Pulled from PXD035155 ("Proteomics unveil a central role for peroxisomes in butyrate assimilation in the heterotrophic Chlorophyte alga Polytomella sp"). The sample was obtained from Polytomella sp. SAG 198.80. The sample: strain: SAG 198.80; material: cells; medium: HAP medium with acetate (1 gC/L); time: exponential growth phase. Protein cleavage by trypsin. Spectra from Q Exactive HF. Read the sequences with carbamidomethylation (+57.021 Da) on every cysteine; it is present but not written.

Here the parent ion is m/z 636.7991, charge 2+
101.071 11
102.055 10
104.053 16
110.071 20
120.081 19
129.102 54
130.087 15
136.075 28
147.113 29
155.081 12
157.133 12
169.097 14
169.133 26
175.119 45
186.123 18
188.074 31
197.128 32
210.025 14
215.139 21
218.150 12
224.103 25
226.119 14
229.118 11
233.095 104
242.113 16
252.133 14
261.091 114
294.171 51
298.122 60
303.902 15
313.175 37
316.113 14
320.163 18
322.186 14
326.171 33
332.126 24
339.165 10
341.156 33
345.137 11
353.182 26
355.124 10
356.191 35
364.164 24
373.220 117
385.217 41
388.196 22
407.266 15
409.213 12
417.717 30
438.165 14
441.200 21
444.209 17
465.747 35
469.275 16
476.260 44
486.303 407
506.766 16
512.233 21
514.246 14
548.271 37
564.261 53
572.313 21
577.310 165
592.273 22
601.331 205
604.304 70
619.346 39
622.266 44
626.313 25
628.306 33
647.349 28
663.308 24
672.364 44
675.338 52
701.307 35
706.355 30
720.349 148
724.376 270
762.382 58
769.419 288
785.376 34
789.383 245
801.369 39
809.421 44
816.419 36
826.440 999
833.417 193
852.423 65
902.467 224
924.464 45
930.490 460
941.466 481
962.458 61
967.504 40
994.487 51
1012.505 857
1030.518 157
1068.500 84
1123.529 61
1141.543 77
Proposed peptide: MEADGPADLPTR - very high, 99%
Modified residues: none; Calculated monoisotopic mass: 1271.5816 Da; Mass error: +1.6 ppm; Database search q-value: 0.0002; Neutral mass: 1271.584 Da; Order taken from the database: P10-T11
Fragment ions:
mz,ion
826.440,y_8
1012.505,y_10
941.466,y_9
486.303,y_4
769.419,y_7
601.331,y_5
373.220,y_3
261.091,b_2
233.095,a_2
1141.543,y_11
1123.529,y_11-H2O
994.487,y_10-H2O
175.119,y_1
809.421,y_8-NH3
672.364,y_6
385.217,y_7^2
356.191,y_3-NH3
326.171,internal-DLP
332.126,b_3
104.053,Imm-M
469.275,y_4-NH3
226.119,internal-GPA
316.113,internal-EAD
169.097,internal-PA
155.081,internal-GP
229.118,internal-DL
102.055,Imm-E
Another precursor seems to contribute: GSPVPIGVSSQDK [z=2] - y_1 147.113, b_3 242.113, y_5 564.261, y_7 720.349, y_9 930.490